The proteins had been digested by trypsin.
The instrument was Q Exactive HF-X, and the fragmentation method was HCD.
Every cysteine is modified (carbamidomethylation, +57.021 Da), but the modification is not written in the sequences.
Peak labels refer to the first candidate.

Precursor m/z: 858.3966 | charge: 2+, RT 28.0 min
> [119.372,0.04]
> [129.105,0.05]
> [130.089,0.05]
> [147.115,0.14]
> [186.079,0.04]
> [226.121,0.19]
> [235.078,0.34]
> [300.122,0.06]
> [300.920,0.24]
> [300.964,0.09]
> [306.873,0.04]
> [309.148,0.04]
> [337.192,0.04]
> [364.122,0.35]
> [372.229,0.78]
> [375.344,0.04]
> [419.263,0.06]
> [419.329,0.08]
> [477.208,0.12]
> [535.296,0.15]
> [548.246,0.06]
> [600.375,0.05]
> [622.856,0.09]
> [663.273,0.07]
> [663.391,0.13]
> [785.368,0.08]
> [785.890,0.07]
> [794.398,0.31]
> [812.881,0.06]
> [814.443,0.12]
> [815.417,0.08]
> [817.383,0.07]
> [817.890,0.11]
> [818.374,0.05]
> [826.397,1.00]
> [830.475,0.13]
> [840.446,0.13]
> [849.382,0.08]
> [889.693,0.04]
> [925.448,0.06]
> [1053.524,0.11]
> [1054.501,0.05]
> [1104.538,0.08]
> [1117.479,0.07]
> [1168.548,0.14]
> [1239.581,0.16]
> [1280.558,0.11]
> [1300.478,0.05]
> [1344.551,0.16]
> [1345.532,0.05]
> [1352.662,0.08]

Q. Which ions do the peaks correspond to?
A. 147.115 = y1 | 372.229 = y3 | 535.296 = y4 | 663.391 = y5 | 925.448 = y7 | 1053.524 = y8 | 1168.548 = y9 | 1239.581 = y10 | 1352.662 = y11 | 235.078 = b2 | 364.122 = b3 | 477.208 = b4 | 548.246 = b5 | 663.273 = b6 | 1344.551 = b11 | 129.105 = y1-H2O | 130.089 = y1-NH3 | 300.122 = b3-CH4SO | 1280.558 = b11-CH4SO | 826.397 = p-CH4SO^2+ | 849.382 = p-H2O^2+ | 226.121 = int. PQ

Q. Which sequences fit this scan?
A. M[+15.9949]SELADQM[+15.9949]DKYPQK
Confidence in the match: 99%
Lower-ranked matches: none

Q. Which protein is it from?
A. Phosphoglucosamine mutase (glmM, A0A1D2JTH2, Brochothrix thermosphacta), residues 361 to 374.

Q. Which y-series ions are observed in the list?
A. y1, y3, y4, y5, y7, y8, y9, y10 and y11.

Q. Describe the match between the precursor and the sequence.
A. The mass error is +14.2 ppm, as the calculated m/z is 858.3844.

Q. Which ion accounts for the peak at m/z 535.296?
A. The ion y4 gives the peak at m/z 535.296; it corresponds to the last 4 residues (YPQK), charge 1+.